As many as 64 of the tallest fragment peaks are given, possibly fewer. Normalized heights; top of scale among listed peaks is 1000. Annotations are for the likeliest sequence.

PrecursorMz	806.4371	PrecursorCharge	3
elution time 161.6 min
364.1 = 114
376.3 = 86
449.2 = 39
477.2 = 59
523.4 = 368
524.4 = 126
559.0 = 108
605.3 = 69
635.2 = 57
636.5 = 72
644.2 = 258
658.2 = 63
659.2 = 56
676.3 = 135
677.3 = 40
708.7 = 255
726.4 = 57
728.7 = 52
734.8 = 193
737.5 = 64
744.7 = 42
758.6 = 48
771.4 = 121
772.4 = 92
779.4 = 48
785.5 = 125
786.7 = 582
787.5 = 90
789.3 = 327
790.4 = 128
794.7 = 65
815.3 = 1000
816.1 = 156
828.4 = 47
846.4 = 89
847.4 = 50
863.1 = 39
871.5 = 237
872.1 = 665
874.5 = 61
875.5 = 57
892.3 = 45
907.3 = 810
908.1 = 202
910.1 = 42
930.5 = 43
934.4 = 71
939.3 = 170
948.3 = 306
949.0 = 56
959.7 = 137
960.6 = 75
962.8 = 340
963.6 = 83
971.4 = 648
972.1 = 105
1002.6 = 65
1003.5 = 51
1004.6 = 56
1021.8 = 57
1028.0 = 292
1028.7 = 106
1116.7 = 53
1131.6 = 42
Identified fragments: b3 = 364.1; y1 = 376.3; b4 = 477.2; y2 = 523.4; y2 M+1 = 524.4; y7^2+ = 559.0; b5 = 605.3; y3 = 636.5; y9^2+ = 644.2; b6-H2O = 658.2; b6 = 676.3; b6 M+1 = 677.3; y10^2+ = 708.7; y18^3+ = 734.8; y4 = 737.5; b7-H2O = 771.4; y12^2+ = 786.7; b7 = 789.3; b7 M+1 = 790.4; y13^2+ = 815.3; b8-H2O = 828.4; b8 = 846.4; b8 M+1 = 847.4; y14^2+ = 871.5; y5 = 874.5; y15^2+ = 907.3; b18^2+ = 948.3; y16^2+ = 971.4; b10 = 1002.6; b19^2+ = 1021.8; y17^2+ = 1028.0; y7 = 1116.7; b11 = 1131.6
First choice: TDM(ox)IQALGGVEGILEHTLFK(tmt) - 99%
Modified residues: oxidation on M3 and a TMT 6/10/11-plex tag on K20
Chemical formula: C105[13C]4H178N25[15N]O33S
Monoisotopic mass: 2416.2875 Da
Error: +0.8 ppm
Bonds covered: 15 of 19
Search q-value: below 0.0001
Neutral mass: 2416.289 Da
Residues whose order the peaks leave open: T1-D2, G9-V10, G12-I13, L14-E15

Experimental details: Sample: Homo sapiens. Conditions of this sample: strain: SH-SY5Y; material: cell lysate; extract: streptavidin enrichment of probe-labelled proteins. enzyme=trypsin. MS/MS on Orbitrap Fusion Lumos, fragmentation by CID. Fragment m/z values are accurate only to about 0.5.